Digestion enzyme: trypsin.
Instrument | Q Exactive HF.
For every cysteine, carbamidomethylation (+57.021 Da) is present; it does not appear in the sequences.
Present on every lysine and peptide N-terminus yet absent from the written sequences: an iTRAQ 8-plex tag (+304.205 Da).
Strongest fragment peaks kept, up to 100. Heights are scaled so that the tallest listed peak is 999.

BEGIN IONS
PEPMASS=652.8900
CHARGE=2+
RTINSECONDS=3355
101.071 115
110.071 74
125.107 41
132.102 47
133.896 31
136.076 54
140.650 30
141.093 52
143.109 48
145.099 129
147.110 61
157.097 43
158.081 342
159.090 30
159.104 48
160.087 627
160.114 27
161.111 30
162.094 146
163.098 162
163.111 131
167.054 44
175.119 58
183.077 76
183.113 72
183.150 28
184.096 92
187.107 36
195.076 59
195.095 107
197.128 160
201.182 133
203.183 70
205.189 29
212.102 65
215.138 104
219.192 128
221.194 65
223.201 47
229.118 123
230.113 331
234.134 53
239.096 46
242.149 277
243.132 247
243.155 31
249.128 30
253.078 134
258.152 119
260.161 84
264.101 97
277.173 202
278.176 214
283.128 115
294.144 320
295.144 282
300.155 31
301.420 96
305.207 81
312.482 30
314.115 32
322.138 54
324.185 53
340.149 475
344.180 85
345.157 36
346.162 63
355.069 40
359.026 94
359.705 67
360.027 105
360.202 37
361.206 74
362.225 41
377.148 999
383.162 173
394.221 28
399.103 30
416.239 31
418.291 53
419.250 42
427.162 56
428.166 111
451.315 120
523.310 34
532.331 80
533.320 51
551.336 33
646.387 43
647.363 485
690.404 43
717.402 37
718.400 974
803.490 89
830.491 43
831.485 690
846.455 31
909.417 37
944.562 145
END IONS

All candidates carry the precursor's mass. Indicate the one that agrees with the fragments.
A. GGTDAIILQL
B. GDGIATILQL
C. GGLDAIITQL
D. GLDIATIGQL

GGLDAIITQL (C). Matches among the b and y ions: 3 for A, 4 for B, 9 for C and 2 for D.

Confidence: 99%
Explained peaks:
ion	m/z
y1	132.10
y2	260.16
y3	361.21
b2	419.25
b3	532.33
b4	647.36
b5	718.40
b6	831.49
b7	944.56
y2-H2O	242.15
y2-NH3	243.13
y3-NH3	344.18
a5	690.40
a6	803.49
int. LDA	300.16
Imm-Q	101.07